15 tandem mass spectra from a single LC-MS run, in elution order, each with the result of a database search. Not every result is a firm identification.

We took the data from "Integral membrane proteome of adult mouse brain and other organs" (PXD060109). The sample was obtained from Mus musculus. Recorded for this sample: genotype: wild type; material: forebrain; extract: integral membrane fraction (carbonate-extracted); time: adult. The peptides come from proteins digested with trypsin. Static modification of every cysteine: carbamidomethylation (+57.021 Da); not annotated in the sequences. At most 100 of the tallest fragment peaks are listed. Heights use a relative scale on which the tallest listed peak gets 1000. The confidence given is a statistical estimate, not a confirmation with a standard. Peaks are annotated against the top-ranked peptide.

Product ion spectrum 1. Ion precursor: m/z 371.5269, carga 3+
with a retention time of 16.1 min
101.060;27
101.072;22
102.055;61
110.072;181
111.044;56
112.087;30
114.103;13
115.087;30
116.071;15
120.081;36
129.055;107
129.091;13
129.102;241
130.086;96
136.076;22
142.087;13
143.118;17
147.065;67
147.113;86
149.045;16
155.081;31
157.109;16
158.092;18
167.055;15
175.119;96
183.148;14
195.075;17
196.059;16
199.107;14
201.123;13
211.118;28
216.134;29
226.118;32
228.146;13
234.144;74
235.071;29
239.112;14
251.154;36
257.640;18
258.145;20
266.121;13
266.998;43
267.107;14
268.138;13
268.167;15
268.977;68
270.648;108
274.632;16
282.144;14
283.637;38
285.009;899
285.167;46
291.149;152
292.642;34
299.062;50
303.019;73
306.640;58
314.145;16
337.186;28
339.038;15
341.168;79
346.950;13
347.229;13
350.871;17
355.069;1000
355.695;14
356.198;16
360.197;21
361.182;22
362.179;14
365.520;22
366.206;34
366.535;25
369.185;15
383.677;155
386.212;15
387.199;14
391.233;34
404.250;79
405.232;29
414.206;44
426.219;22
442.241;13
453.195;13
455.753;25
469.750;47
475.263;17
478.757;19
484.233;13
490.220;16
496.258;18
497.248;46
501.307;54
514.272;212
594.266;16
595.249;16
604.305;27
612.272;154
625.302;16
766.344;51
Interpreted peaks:
147.113	y1
234.144	y2
347.229	y3
404.250	y4
360.197	b3
766.344	b7
129.102	y1-18
130.086	y1-17
216.134	y2-18
365.520	precursor-18^3+
120.081	imm. F
Putative IDs: {"IM[+15.9949]VSDFGLSK": "90%"}
Explained intensity: 13%
Organism: Mus musculus

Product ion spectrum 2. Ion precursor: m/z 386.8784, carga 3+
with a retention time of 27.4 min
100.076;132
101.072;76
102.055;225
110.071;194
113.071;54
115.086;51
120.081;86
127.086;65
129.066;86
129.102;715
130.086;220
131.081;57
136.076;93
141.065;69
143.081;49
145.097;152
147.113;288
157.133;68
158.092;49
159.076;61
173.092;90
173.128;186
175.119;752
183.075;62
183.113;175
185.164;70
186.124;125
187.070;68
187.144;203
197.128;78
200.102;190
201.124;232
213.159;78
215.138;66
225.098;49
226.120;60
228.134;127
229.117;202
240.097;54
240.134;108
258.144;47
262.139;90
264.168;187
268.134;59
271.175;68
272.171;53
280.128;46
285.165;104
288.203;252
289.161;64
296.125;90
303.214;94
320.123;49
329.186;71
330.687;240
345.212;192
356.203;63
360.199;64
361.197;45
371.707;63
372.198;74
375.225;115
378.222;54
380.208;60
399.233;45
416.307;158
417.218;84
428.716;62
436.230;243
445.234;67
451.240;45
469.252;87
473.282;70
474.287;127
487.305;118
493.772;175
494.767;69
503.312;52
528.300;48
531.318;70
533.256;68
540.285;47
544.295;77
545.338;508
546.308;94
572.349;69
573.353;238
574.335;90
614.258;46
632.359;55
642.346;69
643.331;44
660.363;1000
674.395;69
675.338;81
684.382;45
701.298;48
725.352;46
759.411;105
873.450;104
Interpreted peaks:
175.119	y1
289.161	y2
417.218	y3
759.411	y6
380.208	y6^2+
873.450	y7
493.772	y8^2+
544.295	y9^2+
173.092	b2
371.707	b7^2+
158.092	y1-17
428.716	y7-17^2+
145.097	a2
101.072	imm. Q
Putative IDs: {"ATLNVDKQNR": "90%"}
Explained intensity: 15%
Organism: Mus musculus

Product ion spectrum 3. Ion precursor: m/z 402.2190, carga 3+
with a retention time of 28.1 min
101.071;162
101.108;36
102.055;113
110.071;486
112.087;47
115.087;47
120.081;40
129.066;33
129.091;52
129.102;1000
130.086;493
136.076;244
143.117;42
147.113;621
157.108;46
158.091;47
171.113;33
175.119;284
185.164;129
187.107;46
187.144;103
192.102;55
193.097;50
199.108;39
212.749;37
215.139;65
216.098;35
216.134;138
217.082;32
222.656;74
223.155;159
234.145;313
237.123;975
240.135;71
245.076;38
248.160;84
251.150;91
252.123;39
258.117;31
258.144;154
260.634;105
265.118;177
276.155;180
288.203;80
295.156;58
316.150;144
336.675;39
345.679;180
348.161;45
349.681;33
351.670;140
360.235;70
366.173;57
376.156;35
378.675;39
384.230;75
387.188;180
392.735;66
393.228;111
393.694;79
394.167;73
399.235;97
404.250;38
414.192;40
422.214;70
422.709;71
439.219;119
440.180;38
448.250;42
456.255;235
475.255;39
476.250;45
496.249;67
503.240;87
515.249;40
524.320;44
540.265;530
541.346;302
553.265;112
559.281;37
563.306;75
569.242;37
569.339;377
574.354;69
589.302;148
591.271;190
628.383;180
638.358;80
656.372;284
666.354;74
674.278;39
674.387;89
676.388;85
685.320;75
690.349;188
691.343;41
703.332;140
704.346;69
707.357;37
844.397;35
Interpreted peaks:
147.113	y1
248.160	y2
574.354	y6
251.150	b2
366.173	b3
503.240	b4
252.123	b4^2+
316.150	b5^2+
351.670	b6^2+
387.188	b7^2+
844.397	b8
422.709	b8^2+
129.102	y1-18
130.086	y1-17
348.161	b3-18
378.675	b7-17^2+
414.192	b8-17^2+
223.155	a2
101.071	imm. Q
101.108	imm. K
110.071	imm. H
Putative IDs: {"HLDHQAAALTK": "99%"}
Explained intensity: 32%
Organism: Mus musculus
Likely also present: RLEGLSK (2+, m/z 401.74): y2 234.145, b3 399.235, y4 404.250, b4 456.255, b5 569.339, b6 656.372

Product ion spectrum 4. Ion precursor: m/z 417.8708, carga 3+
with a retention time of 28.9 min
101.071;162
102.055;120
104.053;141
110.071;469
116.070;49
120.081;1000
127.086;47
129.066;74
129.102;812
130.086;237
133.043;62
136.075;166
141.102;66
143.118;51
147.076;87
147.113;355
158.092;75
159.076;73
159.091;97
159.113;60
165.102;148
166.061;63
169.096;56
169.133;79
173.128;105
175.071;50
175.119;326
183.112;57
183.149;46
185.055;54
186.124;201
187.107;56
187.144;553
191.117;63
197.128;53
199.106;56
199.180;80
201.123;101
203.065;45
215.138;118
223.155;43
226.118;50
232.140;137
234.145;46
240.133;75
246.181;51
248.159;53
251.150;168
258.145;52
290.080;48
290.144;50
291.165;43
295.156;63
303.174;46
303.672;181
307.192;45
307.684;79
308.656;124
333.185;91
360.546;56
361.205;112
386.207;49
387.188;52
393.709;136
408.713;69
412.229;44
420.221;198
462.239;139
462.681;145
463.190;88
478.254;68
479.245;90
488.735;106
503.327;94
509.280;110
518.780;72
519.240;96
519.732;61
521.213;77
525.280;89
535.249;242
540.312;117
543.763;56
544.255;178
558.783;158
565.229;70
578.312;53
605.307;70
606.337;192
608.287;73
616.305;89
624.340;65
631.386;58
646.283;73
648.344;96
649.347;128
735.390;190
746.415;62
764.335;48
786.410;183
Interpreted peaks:
147.113	y1
246.181	y2
503.327	y4
631.386	y5
746.415	y6
488.735	y8^2+
129.102	y1-18
130.086	y1-17
307.192	y5-18^2+
307.684	y5-17^2+
543.763	y9-18^2+
544.255	y9-17^2+
101.071	imm. Q
120.081	imm. F
Putative IDs: {"FQDDDQTRVK": "99%"}
Explained intensity: 27%
Organism: Mus musculus

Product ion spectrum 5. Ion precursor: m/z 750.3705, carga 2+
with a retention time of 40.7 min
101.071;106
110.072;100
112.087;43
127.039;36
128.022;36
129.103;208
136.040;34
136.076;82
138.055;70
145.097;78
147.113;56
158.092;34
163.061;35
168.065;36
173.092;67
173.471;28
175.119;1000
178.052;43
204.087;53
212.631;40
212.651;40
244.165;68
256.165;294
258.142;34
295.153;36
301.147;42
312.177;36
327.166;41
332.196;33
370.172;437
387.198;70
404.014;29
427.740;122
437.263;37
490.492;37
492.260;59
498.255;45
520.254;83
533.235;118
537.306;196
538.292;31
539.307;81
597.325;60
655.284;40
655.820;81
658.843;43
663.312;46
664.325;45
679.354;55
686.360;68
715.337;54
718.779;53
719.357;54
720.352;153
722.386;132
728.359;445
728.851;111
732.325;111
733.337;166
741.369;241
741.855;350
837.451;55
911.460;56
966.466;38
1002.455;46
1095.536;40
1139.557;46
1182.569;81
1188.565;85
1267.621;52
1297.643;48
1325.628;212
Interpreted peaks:
175.119	y1
312.177	y2
498.255	y3
597.325	y4
427.740	y6^2+
492.260	y7^2+
664.325	y10^2+
173.092	b2
301.147	b3
1188.565	b10
1325.628	b11
663.312	b11^2+
158.092	y1-17
295.153	y2-17
837.451	y6-17
1095.536	y8-17
1182.569	y9-17
655.820	y10-17^2+
370.172	b4-18
145.097	a2
741.369	precursor-18^2+
741.855	precursor-17^2+
387.198	int(ETR)
101.071	imm. Q
110.072	imm. H
112.087	imm. R-17
Putative IDs: {"TAQSEETRVWHR": "99%"}
Explained intensity: 49%
Organism: Mus musculus

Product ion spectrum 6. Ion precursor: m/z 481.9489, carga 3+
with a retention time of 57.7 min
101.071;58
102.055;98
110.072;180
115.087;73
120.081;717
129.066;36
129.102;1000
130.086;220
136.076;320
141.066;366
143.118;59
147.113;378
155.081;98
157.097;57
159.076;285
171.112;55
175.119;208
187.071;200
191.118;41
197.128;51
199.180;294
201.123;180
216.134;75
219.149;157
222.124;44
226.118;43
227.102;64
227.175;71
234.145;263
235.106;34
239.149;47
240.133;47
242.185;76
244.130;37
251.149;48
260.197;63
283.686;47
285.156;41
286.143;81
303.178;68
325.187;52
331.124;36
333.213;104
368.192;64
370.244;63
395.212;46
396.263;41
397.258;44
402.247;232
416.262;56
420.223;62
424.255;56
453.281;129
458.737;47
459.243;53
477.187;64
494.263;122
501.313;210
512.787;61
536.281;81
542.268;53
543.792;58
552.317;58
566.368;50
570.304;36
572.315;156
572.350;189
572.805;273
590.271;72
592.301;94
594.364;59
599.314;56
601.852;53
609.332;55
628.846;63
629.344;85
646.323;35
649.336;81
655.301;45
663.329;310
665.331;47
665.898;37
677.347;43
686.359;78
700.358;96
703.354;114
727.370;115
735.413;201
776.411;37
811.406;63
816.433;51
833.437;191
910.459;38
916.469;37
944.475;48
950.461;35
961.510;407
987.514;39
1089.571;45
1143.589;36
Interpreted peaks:
175.119	y1
303.178	y2
402.247	y3
501.313	y4
572.350	y5
735.413	y6
961.510	y8
1089.571	y9
609.332	y10^2+
227.175	b2
944.475	y8-17
536.281	y9-18^2+
512.787	b9-18^2+
199.180	a2
370.244	int(IKQ)
101.071	imm. Q
102.055	imm. E
136.076	imm. Y
Putative IDs: {"IIKQPEYAVVQR": "99%"}
Explained intensity: 23%
Organism: Mus musculus

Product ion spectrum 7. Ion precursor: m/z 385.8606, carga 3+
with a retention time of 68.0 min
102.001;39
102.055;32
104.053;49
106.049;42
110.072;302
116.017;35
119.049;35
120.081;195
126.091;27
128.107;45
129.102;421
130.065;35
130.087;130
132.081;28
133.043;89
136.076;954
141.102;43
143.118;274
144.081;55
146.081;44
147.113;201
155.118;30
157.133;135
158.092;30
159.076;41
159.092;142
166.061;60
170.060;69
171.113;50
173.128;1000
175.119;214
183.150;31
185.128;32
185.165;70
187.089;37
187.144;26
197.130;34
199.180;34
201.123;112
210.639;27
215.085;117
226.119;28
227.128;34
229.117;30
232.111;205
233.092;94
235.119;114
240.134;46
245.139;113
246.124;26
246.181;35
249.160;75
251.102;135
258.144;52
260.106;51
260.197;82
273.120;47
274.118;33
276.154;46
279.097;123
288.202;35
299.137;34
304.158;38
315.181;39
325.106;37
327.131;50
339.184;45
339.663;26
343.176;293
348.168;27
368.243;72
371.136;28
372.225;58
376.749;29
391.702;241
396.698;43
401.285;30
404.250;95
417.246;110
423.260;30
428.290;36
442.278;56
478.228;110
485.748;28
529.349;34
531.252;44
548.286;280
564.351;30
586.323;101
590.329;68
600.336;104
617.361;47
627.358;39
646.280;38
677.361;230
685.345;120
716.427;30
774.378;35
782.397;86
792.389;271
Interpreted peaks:
147.113	y1
276.154	y2
404.250	y3
590.329	y4
677.361	y5
339.184	y5^2+
792.389	y6
396.698	y6^2+
478.228	y7^2+
201.123	b2
129.102	y1-18
130.087	y1-17
258.144	y2-18
774.378	y6-18
173.128	a2
531.252	int(SWKE)
102.055	imm. E
136.076	imm. Y
159.092	imm. W
Putative IDs: {"SLYDSWKEK": "99%"}
Explained intensity: 41%
Organism: Mus musculus

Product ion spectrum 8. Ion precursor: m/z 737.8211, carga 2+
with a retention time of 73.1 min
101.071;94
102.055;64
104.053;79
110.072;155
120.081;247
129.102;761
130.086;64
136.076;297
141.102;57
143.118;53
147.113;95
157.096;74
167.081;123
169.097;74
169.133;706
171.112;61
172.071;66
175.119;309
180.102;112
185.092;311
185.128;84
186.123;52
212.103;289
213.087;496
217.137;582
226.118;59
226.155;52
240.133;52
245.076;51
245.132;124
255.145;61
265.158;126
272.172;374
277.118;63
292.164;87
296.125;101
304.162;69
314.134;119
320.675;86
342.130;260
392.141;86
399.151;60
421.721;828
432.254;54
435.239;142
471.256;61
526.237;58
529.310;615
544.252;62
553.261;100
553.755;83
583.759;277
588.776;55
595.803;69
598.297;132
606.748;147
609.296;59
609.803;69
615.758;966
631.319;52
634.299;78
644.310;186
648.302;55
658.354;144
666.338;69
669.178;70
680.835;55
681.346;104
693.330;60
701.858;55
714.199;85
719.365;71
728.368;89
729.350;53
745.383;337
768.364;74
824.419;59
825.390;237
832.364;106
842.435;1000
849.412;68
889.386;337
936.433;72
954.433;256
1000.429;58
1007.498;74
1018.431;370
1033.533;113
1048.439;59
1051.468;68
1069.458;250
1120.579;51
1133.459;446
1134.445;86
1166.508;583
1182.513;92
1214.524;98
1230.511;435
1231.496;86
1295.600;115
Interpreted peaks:
175.119	y1
272.172	y2
435.239	y3
598.297	y4
832.364	y6
889.386	y7
1018.431	y8
1133.459	y9
1230.511	y10
615.758	y10^2+
245.132	b2
255.145	y2-17
768.364	y6-64
825.390	y7-64
954.433	y8-64
1069.458	y9-64
1166.508	y10-64
583.759	y10-64^2+
606.748	y10-18^2+
217.137	a2
342.130	int(PDE)
399.151	int(PDEG)
102.055	imm. E
104.053	imm. M
136.076	imm. Y
Putative IDs: {"LMPDEGSM[+15.9949]YYPR": "99%"}
Explained intensity: 39%
Organism: Mus musculus

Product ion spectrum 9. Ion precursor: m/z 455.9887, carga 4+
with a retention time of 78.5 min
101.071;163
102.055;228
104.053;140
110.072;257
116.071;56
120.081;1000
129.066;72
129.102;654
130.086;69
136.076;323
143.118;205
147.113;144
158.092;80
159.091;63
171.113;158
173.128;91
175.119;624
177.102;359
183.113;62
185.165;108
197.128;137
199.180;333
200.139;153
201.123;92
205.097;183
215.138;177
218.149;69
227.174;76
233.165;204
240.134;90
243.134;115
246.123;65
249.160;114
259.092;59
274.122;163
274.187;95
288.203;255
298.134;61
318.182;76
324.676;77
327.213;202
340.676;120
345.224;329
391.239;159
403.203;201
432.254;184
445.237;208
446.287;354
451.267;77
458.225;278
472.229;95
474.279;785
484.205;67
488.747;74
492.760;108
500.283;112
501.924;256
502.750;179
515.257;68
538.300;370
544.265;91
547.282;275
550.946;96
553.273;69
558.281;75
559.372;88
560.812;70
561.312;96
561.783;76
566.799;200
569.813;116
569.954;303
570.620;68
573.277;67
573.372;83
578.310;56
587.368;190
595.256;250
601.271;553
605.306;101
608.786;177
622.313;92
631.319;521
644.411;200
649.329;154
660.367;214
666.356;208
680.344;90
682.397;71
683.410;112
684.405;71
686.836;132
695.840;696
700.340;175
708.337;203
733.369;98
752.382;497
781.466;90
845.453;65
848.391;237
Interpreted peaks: none made
Putative IDs: unassigned
Seems to contain ions of: RWEEVQSYIR (3+, m/z 455.90): y1 175.119, y2 288.203, y3 451.267, b3 472.229, y4 538.300, b4 601.271, y5 666.356, b5 700.340

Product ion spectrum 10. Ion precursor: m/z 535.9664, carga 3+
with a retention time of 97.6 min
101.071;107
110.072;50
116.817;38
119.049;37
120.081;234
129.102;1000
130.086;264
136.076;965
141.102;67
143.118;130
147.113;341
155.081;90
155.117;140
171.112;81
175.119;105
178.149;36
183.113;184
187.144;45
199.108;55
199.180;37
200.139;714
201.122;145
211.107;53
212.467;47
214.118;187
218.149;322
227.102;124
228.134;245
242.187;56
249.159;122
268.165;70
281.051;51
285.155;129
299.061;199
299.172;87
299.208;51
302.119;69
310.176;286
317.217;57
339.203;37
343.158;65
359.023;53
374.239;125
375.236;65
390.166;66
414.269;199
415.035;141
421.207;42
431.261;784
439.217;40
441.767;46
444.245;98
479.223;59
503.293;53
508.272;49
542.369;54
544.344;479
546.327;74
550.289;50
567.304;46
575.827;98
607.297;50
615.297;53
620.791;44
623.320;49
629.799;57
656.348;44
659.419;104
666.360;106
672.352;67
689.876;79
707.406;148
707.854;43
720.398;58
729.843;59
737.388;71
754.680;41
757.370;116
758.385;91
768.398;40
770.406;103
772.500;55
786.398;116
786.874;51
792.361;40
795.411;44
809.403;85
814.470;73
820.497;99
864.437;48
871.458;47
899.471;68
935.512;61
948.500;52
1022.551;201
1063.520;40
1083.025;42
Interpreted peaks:
147.113	y1
218.149	y2
317.217	y3
374.239	y4
431.261	y5
544.344	y6
707.406	y7
820.497	y8
935.512	y9
1022.551	y10
575.827	y11^2+
689.876	y13^2+
228.134	b2
343.158	b3
786.398	b7
899.471	b8
129.102	y1-18
130.086	y1-17
201.122	y2-17
299.208	y3-18
211.107	b2-17
439.217	b4-17
200.139	a2
143.118	int(IG-28)
171.112	int(IG)
214.118	int(GGV)
242.187	int(LK)
285.155	int(GGVA)
444.245	int(DLKS)
136.076	imm. Y
Putative IDs: {"NLDLKSDLYIGGVAK": "99%"}
Explained intensity: 59%
Organism: Mus musculus

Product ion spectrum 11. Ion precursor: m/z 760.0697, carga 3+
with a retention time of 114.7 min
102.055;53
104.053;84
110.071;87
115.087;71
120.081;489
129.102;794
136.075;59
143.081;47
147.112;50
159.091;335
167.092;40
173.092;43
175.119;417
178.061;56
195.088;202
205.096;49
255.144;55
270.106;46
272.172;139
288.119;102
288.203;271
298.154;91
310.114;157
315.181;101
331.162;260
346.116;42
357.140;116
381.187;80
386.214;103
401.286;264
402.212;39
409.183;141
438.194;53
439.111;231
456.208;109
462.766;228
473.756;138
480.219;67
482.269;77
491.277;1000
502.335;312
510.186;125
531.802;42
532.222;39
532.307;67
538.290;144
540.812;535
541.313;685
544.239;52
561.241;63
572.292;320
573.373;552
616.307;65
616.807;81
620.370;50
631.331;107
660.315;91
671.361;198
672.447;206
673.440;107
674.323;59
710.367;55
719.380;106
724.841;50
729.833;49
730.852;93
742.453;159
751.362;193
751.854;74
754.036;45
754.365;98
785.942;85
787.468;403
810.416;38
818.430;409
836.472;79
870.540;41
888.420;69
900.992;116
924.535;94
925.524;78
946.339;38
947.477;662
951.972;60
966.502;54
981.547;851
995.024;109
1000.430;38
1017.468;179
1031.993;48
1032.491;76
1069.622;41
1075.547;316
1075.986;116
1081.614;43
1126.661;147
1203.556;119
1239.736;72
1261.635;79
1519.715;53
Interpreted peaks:
147.112	y1
532.307	y5
742.453	y7
870.540	y8
1069.622	y10
1126.661	y11
1239.736	y12
620.370	y12^2+
785.942	y15^2+
836.472	y16^2+
900.992	y17^2+
966.502	y18^2+
995.024	y19^2+
143.081	b2
129.102	y1-18
1519.715	b15-17
115.087	a2
102.055	imm. E
104.053	imm. M
120.081	imm. F
Putative IDs: {"AAFGMETSMLLGAQKPLSQAVK": "90%"}
Explained intensity: 17%
Organism: Mus musculus

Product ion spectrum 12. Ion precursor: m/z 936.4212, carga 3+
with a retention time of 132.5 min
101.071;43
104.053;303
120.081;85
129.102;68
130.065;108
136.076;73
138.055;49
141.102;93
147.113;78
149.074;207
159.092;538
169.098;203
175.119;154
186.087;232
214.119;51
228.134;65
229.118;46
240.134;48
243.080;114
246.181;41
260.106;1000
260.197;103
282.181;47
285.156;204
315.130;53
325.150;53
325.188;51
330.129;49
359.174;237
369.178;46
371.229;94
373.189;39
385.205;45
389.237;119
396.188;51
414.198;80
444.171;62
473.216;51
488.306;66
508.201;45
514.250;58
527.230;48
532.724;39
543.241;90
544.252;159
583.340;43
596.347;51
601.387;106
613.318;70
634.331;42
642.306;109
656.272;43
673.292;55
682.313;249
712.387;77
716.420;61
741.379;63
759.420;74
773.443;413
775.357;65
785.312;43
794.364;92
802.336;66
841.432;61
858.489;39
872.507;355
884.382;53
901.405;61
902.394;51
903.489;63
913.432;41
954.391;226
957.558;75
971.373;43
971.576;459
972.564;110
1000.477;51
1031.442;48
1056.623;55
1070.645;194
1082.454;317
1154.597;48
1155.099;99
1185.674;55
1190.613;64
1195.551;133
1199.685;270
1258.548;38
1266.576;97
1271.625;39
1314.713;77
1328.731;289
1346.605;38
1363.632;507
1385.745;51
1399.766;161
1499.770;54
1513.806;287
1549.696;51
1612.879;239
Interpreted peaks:
175.119	y1
634.331	y5
794.364	y6
954.391	y7
1082.454	y8
1266.576	y10
1363.632	y11
682.313	y11^2+
1549.696	y12
775.357	y12^2+
186.087	b2
285.156	b3
414.198	b4
1258.548	b11
532.724	y8-18^2+
1346.605	y11-17
396.188	b4-18
282.181	int(PAI)
325.188	int(PLN)
373.189	int(CLV)
101.071	imm. Q
159.092	imm. W
Putative IDs: {"ANVEPLNCSSWWPAIQCCSCLVR": "99%"}
Explained intensity: 26%
Organism: Mus musculus
Likely also present: MQVNAEEVVVGDLVEIK (2+, m/z 936.49): y1 147.113, b2 260.106, y2 260.197, b3 359.174, y3 389.237, b4 473.216, y4 488.306, b5 544.252, b6 673.292, y6 716.420, y7 773.443, b7 802.336, y8 872.507, b8 901.405, y9 971.576, b9 1000.477, y10 1070.645, y11 1199.685, y12 1328.731, y13 1399.766, y14 1513.806, y15 1612.879

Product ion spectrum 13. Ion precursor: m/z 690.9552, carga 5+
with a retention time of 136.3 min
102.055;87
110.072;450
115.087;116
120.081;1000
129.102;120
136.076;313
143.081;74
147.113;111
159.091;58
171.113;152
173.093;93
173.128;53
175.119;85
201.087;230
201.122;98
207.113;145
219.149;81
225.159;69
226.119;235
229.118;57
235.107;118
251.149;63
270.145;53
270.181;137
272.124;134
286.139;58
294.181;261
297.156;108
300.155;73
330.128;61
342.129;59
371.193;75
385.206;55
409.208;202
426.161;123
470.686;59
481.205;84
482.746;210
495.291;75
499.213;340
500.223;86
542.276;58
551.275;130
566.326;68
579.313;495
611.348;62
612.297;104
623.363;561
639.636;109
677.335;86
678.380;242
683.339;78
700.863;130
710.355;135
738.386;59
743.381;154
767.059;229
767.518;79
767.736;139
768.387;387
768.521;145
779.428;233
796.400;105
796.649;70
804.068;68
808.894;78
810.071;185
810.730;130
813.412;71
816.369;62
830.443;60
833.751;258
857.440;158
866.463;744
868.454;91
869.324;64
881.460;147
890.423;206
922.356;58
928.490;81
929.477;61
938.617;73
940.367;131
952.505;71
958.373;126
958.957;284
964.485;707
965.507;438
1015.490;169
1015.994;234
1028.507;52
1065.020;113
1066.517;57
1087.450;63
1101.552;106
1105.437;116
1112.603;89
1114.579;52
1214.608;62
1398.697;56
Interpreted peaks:
175.119	y1
623.363	y5
738.386	y6
964.485	y8
482.746	y8^2+
1101.552	y9
551.275	y9^2+
1214.608	y10
700.863	y11^2+
808.894	y13^2+
890.423	y14^2+
958.957	y15^2+
639.636	y15^3+
1015.490	y16^2+
677.335	y16^3+
1065.020	y17^2+
710.355	y17^3+
1114.579	y18^2+
743.381	y18^3+
767.059	y19^3+
810.071	y20^3+
833.751	y21^3+
857.440	y22^3+
171.113	b2
270.181	b3
495.291	b5
566.326	b6
768.387	b8
881.460	b9
952.505	b10
542.276	y9-18^2+
115.087	int(AA-28)
143.081	int(AA)
173.093	int(AE-28)
201.087	int(AE)
201.122	int(DL-28)
226.119	int(PQ)
229.118	int(DL)
251.149	int(LH)
272.124	int(AAE)
297.156	int(PQA)
300.155	int(DLA)
342.129	int(PED)
371.193	int(DLAA)
385.206	int(LAAE)
499.213	int(PQASD)
612.297	int(PQASDL)
102.055	imm. E
110.072	imm. H
136.076	imm. Y
159.091	imm. W
1015.994	y16^2+ isotope
Putative IDs: {"IGVPQASDLAAEAVVLHYTDWLHPEDPTHLR": "99%"}
Explained intensity: 55%
Organism: Mus musculus
Likely also present: YADDSFTSAFVSTVGIDFK (3+, m/z 690.66): y1 147.113, b2 235.107, y2 294.181, y3 409.208, y5 579.313, y6 678.380, y7 779.428, y8 866.463, b9 958.373, y10 1112.603

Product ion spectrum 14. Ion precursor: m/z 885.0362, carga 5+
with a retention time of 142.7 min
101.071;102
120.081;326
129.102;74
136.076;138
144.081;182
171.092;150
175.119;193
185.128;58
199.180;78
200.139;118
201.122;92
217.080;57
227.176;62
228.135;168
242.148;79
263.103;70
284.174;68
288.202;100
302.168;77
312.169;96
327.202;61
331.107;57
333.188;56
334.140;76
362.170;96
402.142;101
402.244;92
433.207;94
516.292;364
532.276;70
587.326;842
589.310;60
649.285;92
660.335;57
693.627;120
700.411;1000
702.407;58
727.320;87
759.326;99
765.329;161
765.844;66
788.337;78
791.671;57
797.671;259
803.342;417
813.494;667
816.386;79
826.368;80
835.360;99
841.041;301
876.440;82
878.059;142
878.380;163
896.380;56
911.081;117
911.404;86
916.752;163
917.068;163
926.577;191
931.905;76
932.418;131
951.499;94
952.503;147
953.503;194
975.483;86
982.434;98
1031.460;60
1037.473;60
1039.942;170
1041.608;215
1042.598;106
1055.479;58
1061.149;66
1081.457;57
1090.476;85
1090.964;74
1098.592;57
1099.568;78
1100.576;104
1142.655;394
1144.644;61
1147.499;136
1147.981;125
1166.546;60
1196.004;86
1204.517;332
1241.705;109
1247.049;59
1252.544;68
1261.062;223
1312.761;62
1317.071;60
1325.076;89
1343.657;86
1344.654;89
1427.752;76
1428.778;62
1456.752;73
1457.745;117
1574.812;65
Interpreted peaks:
175.119	y1
288.202	y2
402.244	y3
516.292	y4
587.326	y5
700.411	y6
813.494	y7
926.577	y8
1041.608	y9
1142.655	y10
1241.705	y11
1312.761	y12
765.844	b12^2+
816.386	b13^2+
896.380	b14^2+
931.905	b15^2+
982.434	b16^2+
1039.942	b17^2+
693.627	b17^3+
1090.476	b18^2+
727.320	b18^3+
1147.499	b19^2+
765.329	b19^3+
1204.517	b20^2+
803.342	b20^3+
1261.062	b21^2+
841.041	b21^3+
1325.076	b22^2+
916.752	b23^3+
1081.457	b18-18^2+
1196.004	b20-17^2+
1252.544	b21-17^2+
185.128	int(IA)
199.180	int(II-28)
200.139	int(NI-28)
201.122	int(VT)
217.080	int(TD)
227.176	int(II)
228.135	int(NI)
242.148	int(IQ)
263.103	int(FD)
327.202	int(QVV)
334.140	int(FDA)
362.170	int(VFD)
433.207	int(VFDA)
101.071	imm. Q
120.081	imm. F
136.076	imm. Y
Putative IDs: {"NRSPNKEIYCHMTCATDTNNIQVVFDAVTDIIIANNLR": "99%"}
Explained intensity: 64%
Organism: Mus musculus

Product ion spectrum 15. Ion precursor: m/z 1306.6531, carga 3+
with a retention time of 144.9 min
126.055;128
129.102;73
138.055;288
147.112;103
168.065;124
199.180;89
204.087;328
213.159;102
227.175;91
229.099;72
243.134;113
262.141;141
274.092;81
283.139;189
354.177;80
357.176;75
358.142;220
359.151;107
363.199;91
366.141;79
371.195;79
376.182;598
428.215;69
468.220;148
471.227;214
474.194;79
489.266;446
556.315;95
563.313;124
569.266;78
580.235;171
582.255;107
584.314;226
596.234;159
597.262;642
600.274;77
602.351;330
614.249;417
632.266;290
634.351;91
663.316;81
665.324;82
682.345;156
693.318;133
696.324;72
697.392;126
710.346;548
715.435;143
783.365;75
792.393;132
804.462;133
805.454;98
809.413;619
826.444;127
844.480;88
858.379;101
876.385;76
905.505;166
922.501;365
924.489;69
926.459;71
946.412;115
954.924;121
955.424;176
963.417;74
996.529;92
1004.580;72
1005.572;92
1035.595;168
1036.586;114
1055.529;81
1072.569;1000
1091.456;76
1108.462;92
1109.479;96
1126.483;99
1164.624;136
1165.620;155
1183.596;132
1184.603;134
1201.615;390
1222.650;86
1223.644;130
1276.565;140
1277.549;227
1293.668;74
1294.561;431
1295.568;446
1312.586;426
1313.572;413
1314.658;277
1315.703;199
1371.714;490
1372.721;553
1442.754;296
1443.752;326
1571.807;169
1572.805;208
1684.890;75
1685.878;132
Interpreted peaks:
147.112	y1
262.141	y2
376.182	y3
489.266	y4
602.351	y5
715.435	y6
844.480	y7
1072.569	y9
1201.615	y10
1371.714	y12
1442.754	y13
1571.807	y14
1684.890	y15
1005.572	y18^2+
474.194	b6
632.266	b8
876.385	b10
963.417	b11
1126.483	b12
1312.586	b14
129.102	y1-18
359.151	y3-17
1055.529	y9-17
1183.596	y10-18
1184.603	y10-17
1685.878	y31-17^2+
614.249	b8-18
858.379	b10-18
1108.462	b12-18
1294.561	b14-18
1295.568	b14-17
283.139	int(PGQ)
354.177	int(PGQA)
357.176	int(NEI)
358.142	int(EPM)
371.195	int(LEAG)
428.215	int(ANEI)
468.220	int(PGQAN)
471.227	int(LEPM)
582.255	int(PFSYS)
584.314	int(PMELL)
597.262	int(PGQANE)
697.392	int(PMELLI)
1372.721	y12 isotope
1443.752	y13 isotope
1572.805	y14 isotope
Putative IDs: {"SGGSGQGTPFSYSVPGQANEIVLLEAGLEPMELLINDK": "99%"}
Explained intensity: 57%